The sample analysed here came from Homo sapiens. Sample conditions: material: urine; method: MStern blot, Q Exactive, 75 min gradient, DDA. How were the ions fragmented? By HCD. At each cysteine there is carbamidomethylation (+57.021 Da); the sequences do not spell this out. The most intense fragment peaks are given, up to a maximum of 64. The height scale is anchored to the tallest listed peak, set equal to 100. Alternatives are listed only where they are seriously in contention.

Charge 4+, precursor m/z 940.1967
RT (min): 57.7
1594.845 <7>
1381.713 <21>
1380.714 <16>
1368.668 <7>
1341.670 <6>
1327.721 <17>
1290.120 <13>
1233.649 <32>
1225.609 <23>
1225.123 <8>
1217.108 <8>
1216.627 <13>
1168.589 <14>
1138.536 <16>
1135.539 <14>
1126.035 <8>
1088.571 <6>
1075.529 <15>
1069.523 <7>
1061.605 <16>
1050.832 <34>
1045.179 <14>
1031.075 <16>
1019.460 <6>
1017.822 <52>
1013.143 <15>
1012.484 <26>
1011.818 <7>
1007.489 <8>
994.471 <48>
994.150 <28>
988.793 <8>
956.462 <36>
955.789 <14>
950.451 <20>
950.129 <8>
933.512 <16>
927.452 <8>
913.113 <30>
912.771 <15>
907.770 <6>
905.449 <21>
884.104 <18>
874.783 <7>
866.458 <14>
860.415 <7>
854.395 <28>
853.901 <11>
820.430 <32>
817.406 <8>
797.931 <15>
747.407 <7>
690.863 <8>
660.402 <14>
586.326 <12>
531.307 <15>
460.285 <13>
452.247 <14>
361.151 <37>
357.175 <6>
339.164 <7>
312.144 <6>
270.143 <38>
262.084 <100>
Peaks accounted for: 361.151 = int TCV, 460.285 = y4, 531.307 = y9^2+, 660.402 = y6, 690.863 = y12^2+, 747.407 = y13^2+, 797.931 = y14^2+, 820.430 = y7, 866.458 = y15^2+, 912.771 = y24^3+, 913.113 = y24^3+ M+1, 933.512 = y8, 955.789 = y25^3+, 994.150 = y26^3+, 1017.822 = y27^3+, 1050.832 = y28^3+, 1061.605 = y9, 1216.627 = y11-17, 1225.123 = y21^2+, 1233.649 = y11, 1368.668 = y24^2+, 1380.714 = y12, 1381.713 = y12 M+1, 1594.845 = y14
Proposed sequence: FAKTCVADESAENCDKSLHTLFGDKLCTVATLR - high, 90%
Mods: only the fixed ones; Chemical formula: C159H257N45O54S3; Calculated mass: 3756.7910 Da; Backbone bonds with an ion: 16 of 32; Species: Homo sapiens; Precursor neutral mass: 3756.758 Da; Order not shown by the fragments: F1-C5, S10-E12, N13-L18, G23-D24, T28-V29, A30-R33